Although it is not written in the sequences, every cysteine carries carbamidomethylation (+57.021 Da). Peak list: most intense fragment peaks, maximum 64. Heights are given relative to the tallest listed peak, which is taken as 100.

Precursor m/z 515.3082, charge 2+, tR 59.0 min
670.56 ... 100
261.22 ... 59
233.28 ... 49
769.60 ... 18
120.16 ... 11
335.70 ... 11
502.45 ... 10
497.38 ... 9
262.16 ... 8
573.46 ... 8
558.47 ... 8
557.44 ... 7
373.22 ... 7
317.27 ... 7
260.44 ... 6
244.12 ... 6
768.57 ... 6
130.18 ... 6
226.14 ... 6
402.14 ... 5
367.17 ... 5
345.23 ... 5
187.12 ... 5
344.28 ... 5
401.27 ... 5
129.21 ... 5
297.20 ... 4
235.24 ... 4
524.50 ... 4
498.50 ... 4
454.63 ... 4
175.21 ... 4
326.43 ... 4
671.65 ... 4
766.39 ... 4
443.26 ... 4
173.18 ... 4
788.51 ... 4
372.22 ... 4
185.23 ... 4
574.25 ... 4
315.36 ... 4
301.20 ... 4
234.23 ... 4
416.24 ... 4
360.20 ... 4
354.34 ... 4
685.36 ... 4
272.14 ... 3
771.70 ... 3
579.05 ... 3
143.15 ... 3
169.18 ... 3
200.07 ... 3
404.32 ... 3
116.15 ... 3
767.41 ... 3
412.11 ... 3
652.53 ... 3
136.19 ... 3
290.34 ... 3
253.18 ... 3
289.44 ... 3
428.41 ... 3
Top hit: FLVPAGQGLK
Estimated probability: 99%
Molecular formula: C49H80N12O12
Precursor error: -0.0 ppm
Explained intensity: 55%
Bonds covered: 6 of 9
Protein: Uncharacterized protein (DR_B0089, Q9RZN4)
Residues the ladder does not order: F1-L2, G6-Q7, L9-K10
Fragment matches:
260.44: y2
317.27: y3
502.45: y5
573.46: y6
670.56: y7
335.70: y7++
769.60: y8
261.22: b2
129.21: y1-H2O
130.18: y1-NH3
428.41: y4-NH3
233.28: a2
671.65: y7 M+1

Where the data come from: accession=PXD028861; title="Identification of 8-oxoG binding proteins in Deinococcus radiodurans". The sample under study is from Deinococcus radiodurans R1 = ATCC 13939 = DSM 20539. Sample conditions: strain: R1 (ATCC 13939); material: whole-cell lysate; genotype: wild type; treatment: 8-oxoG-modified RNA bait; medium: TGY; time: harvested at OD600 0.8; extract: RNA affinity pull-down eluate. Protein cleavage by trypsin. Frag. method: HCD. Fragment m/z values are accurate only to about 0.5.